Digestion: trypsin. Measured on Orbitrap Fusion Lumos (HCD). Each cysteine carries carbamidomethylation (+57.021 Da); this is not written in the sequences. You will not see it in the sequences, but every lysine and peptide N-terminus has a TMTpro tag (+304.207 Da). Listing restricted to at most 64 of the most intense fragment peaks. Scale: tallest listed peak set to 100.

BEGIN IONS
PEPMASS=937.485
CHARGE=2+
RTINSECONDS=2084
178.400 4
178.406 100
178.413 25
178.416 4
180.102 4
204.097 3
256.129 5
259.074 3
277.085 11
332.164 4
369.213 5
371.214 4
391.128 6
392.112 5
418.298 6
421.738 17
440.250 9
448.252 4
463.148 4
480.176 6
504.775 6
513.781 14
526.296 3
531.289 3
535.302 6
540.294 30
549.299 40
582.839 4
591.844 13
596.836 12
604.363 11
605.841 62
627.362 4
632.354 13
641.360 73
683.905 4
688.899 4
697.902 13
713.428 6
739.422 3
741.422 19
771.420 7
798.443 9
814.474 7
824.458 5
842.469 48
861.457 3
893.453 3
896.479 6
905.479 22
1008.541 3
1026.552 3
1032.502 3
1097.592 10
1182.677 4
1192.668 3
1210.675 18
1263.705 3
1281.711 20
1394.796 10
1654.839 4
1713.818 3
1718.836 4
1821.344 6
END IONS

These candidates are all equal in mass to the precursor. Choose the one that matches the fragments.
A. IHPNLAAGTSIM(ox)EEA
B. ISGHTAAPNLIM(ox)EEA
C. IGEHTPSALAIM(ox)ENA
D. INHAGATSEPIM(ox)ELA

Select C (IGEHTPSALAIM(ox)ENA). Counting the matched b and y ions gives 1 for A, 1 for B, 18 for C and 1 for D.

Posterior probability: 99%
Ions assigned: y2 (204.10), int. PSA (256.13), int. M(ox)E-H2O (259.07), int. M(ox)E (277.09), int. AIM(ox) (332.16), int. PSAL (369.21), int. M(ox)EN (391.13), b1 (418.30), int. PSALA (440.25), y4-NH3 (463.15), y4 (480.18), b7-H2O++ (504.78), b7++ (513.78), b8-H2O++ (540.29), b8++ (549.30), b9-H2O++ (596.84), b3 (604.36), b9++ (605.84), b10-H2O++ (632.35), b10++ (641.36), b11-H2O++ (688.90), b11++ (697.90), a4 (713.43), b4 (741.42), b12++ (771.42), a5 (814.47), b5-H2O (824.46), b5 (842.47), b7-H2O (1008.54), b7 (1026.55), y10 (1032.50), b8 (1097.59), a9 (1182.68), b9-H2O (1192.67), b9 (1210.68), b10-H2O (1263.71), b10 (1281.71), b11 (1394.80)